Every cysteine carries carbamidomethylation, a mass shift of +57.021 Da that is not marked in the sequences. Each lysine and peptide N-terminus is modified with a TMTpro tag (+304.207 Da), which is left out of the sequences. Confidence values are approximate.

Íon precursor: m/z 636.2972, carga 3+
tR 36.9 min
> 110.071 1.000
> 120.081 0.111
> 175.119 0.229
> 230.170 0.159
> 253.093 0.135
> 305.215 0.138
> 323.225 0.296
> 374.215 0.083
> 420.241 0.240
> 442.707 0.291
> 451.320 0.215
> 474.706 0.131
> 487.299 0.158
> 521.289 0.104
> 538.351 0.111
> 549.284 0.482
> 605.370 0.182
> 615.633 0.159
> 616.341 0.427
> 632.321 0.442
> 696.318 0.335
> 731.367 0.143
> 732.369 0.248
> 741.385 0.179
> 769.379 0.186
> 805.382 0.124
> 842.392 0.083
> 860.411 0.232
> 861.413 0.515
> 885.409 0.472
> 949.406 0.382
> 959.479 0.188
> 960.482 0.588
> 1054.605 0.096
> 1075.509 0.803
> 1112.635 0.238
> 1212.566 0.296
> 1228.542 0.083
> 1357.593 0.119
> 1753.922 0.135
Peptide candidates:
1. DEM(ox)HDVEDELAQR | very high, 99%
Modifications: oxidation on M3 | Molecular formula: C71[13C]7H124N20[15N]2O31S | Calculated mass: 1905.8699 Da | Mass error: -0.1 ppm | Bonds covered: 10 of 12 | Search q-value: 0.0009
Peaks accounted for: 110.071 (immonium H), 549.284 (b2), 632.321 (b3-CH4SO), 616.341 (y5), 696.318 (b3), 420.241 (b1), 860.411 (y7), 175.119 (y1), 959.479 (y8), 769.379 (b4-CH4SO), 487.299 (y4), 731.367 (y6), 305.215 (tag ion), 474.706 (b5^2), 521.289 (a2), 374.215 (y3), 842.392 (y7-H2O)

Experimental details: Biological source: Rattus norvegicus. Sample conditions: material: hippocampus; time: young adult (8 weeks old at start); tmt mix: ethanol gavage and water gavage rats; fraction: 18. Protein digestion was performed with trypsin. Note that the instrument was Q Exactive HF.